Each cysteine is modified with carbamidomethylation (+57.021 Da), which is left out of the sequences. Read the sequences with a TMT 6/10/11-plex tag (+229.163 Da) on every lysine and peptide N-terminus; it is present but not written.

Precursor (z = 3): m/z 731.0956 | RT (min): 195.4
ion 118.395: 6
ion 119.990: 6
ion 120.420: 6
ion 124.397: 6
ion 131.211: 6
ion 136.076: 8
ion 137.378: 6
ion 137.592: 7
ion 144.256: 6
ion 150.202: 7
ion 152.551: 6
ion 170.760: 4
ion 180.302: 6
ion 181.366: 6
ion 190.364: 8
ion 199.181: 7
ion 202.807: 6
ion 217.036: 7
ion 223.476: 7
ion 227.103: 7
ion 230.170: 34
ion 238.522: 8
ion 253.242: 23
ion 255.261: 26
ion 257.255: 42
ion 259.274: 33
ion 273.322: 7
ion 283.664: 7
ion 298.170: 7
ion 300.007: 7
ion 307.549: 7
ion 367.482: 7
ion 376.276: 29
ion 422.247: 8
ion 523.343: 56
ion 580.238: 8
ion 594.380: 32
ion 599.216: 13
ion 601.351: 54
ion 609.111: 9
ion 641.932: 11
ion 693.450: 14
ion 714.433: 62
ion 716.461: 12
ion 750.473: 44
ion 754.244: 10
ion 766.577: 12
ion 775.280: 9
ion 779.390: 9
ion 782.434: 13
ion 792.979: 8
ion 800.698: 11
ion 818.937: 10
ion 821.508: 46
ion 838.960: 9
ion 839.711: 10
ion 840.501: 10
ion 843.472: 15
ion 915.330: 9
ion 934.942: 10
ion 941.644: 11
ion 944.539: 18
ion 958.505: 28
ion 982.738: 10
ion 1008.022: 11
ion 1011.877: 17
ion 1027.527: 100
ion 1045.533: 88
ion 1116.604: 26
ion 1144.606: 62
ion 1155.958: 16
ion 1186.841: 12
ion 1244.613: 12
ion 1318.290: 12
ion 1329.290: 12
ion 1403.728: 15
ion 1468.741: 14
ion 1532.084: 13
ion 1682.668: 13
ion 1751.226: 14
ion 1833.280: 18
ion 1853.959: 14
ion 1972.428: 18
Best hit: VTGGGLEDSVLIAGVAFK
Reliability: very high
Molecular formula: C94[13C]8H169N21[15N]2O29; Monoisotopic mass: 2190.2666 Da; Precursor error: -0.7 ppm; Intensity explained: 48%; Backbone bonds with an ion: 12 of 17; From protein: T-complex protein 1 subunit eta (MGAL_10B032682, A0A8B6BET1); Protein's organism: Mytilus galloprovincialis
Marked peaks: 230.170 tag ion | 376.276 y1 | 523.343 y2 | 594.380 y3 | 601.351 b5 | 693.450 y4 | 714.433 b6 | 750.473 y5 | 821.508 y6 | 843.472 b7 | 958.505 b8 | 1027.527 b9-H2O | 1045.533 b9 | 1116.604 a10 | 1144.606 b10

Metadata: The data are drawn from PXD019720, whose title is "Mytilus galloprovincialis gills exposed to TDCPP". Organism: Mytilus galloprovincialis. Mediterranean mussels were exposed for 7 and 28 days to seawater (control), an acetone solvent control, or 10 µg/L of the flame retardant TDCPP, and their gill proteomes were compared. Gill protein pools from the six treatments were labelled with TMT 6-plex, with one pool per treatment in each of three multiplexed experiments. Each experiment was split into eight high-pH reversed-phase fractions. Sample conditions: run type: fraction series; material: gills; mixed conditions: control, solvent control (acetone) and TDCPP 10 µg/L at 7 and 28 days; extract: high pH reversed-phase peptide fraction; fraction: fraction 6. Enzymatic digestion was performed using trypsin. Tandem mass spectra were obtained on LTQ Orbitrap Elite.